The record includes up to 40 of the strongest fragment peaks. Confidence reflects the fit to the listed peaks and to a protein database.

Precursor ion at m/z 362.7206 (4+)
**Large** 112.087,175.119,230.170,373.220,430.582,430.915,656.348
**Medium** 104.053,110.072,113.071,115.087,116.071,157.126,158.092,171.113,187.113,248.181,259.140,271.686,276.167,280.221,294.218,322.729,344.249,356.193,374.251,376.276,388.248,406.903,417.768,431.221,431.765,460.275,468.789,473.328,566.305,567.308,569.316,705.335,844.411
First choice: [TMT6plex]-K[TMT6plex]GMSGRPTR (very strong)
Elemental formula: C55[13C]8H112N18[15N]2O16S | Precursor error: +2.6 ppm | Backbone bonds with an ion: 8 of 8 | Source protein: Cytosol aminopeptidase (Lap3, Q9CPY7) | Residues: 497-505 | Organism: Mus musculus | Observed mass: 1446.853 Da
Peak identities: y_1 at 175.119, y_2 at 276.167, y_3 at 373.220, y_3^2 at 187.113, y_8^2 at 431.221, b_1^2 at 294.218, b_2^2 at 322.729, b_3^2 at 388.248, b_4^2 at 431.765, b_5^2 at 460.275, y_1-17 at 158.092, y_2-17 at 259.140, y_3-17 at 356.193, y_5-17 at 569.316, y_6-17 at 656.348, y_8-17 at 844.411, M immonium at 104.053, R-17 immonium at 112.087, tag ion at 230.170

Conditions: organism=Mus musculus. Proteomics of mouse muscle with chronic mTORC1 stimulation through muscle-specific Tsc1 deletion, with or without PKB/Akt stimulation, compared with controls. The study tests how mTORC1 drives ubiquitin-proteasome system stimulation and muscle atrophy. Recorded for this sample: material: skeletal muscle. Digest: trypsin. Instrument for these spectra: Q Exactive HF.